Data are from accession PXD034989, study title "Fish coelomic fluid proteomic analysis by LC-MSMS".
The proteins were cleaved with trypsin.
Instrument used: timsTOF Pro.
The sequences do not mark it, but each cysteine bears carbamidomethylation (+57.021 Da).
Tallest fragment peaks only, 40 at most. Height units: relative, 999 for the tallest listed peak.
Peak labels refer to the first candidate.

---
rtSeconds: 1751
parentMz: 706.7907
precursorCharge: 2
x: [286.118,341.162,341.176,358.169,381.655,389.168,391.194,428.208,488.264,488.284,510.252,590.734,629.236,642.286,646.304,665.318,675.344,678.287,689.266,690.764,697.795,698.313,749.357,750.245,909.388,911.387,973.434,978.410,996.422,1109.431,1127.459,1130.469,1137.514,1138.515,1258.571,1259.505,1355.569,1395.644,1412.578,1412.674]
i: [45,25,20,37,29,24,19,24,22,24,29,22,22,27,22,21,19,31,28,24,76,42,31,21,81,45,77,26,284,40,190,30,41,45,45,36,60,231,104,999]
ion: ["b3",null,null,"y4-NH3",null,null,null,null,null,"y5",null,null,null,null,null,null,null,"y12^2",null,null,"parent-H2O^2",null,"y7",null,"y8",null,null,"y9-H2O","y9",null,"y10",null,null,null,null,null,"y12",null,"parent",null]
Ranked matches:
1. GPMMSCTCLGNGK | 99%
Molecular formula: C54H93N17O19S4 | Mass error: -3.4 ppm | Explained intensity: 33% | Bonds covered: 6 of 12 | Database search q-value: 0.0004 | Residues the ladder does not order: P2-M3, T7-C8, L9-K13